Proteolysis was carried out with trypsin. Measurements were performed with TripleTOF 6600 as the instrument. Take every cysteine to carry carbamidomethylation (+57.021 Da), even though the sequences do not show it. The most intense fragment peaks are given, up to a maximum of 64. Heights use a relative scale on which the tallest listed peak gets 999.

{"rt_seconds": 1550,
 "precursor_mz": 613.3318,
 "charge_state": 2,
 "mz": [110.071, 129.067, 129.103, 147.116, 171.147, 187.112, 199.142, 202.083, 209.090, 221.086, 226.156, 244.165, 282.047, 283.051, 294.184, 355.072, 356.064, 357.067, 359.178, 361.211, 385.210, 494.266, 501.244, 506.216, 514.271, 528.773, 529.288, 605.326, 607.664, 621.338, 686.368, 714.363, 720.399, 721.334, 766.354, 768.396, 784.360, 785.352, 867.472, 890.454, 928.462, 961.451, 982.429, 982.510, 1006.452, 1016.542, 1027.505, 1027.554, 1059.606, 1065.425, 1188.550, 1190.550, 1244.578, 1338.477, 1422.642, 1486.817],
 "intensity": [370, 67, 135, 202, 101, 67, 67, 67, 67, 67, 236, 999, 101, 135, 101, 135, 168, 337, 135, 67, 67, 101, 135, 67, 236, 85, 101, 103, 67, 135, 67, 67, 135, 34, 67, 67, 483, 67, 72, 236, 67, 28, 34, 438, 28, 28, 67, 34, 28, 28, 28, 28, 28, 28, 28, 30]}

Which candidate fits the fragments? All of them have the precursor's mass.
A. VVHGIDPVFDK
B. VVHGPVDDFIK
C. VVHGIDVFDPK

Final answer: C, VVHGIDVFDPK.

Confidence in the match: 99%
Explained peaks:
- 244.165: y2
- 982.510: b9
- 110.071: immonium H
- 226.156: y2-H2O
- 514.271: y9 2+
- 890.454: y8
- 129.103: y1-H2O
- 621.338: b6
- 720.399: b7
- 605.326: y5
- 171.147: a2
- 867.472: b8
- 199.142: b2
- 1027.505: y9